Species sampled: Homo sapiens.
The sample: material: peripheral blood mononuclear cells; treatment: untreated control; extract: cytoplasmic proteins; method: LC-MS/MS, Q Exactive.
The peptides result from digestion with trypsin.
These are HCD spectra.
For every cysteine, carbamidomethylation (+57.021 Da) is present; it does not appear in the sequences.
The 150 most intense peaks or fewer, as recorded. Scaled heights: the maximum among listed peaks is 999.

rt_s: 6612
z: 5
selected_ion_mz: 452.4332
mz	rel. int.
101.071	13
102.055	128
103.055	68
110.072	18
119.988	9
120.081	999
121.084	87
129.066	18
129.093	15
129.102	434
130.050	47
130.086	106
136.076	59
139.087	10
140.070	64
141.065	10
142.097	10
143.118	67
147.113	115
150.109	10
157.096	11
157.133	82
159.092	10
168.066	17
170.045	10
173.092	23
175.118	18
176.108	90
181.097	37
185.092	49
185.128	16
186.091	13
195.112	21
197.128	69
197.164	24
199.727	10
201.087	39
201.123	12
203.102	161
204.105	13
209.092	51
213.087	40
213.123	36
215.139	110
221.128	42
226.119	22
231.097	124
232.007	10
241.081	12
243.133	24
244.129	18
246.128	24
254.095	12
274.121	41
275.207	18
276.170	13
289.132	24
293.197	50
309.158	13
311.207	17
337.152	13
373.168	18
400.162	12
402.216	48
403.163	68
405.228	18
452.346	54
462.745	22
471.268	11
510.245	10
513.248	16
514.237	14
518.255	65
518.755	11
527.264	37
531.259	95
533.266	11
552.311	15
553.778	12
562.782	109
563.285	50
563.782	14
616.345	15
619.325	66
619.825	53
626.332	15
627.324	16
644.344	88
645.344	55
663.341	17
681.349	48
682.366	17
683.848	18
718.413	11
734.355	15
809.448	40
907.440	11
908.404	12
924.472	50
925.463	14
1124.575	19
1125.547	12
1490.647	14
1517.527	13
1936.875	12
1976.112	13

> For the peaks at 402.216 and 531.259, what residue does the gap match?
Gap 129.043: glutamate (E), residue mass 129.043.

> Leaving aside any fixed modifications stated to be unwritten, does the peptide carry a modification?
No modification to report.

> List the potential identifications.
KCLELFTELAEDKENYKK
Conf.: confident, 99%

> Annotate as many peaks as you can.
102.055 Imm-E, 120.081 Imm-F, 121.084 Imm-F iso1, 129.102 y1-H2O, 130.086 y1-NH3, 136.076 Imm-Y, 147.113 y1, 157.133 LA-CO internal, 173.092 AE-CO internal, 185.128 LA internal, 201.087 AE internal, 203.102 TE-CO internal, 204.105 TE-CO internal iso1, 213.087 TE-H2O internal, 215.139 LE-CO internal, 231.097 TE internal, 243.133 LE internal, 244.129 DK internal, 246.128 CL-CO internal, 274.121 CL internal, 275.207 y2, 289.132 b2, 373.168 EDK internal, 402.216 b3, 403.163 CLE internal, 405.228 y6 2+, 462.745 y7 2+, 513.248 b4-H2O, 514.237 b4-NH3, 518.255 y8-H2O 2+, 518.755 y8-H2O 2+ iso1, 527.264 y8 2+, 531.259 b4, 552.311 y4, 553.778 y9-H2O 2+, 562.782 y9 2+, 563.285 y9 2+ iso1, 563.782 y9 2+ iso2, 616.345 a5, 619.325 y10 2+, 619.825 y10 2+ iso1, 626.332 b5-H2O, 627.324 b5-NH3, 644.344 b5, 645.344 b5 iso1, 663.341 y5-H2O, 681.349 y5, 683.848 y11 2+, 809.448 y6, 907.440 y7-NH3, 924.472 y7

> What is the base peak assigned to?
m/z 120.081 is due to Imm-F, that is, the immonium ion of phenylalanine.

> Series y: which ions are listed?
y1, y2, y4, y5, y6, y7, y8, y9, y10 and y11.

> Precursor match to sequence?
The calculated m/z comes out at 452.4333, for an error of -0.2 ppm.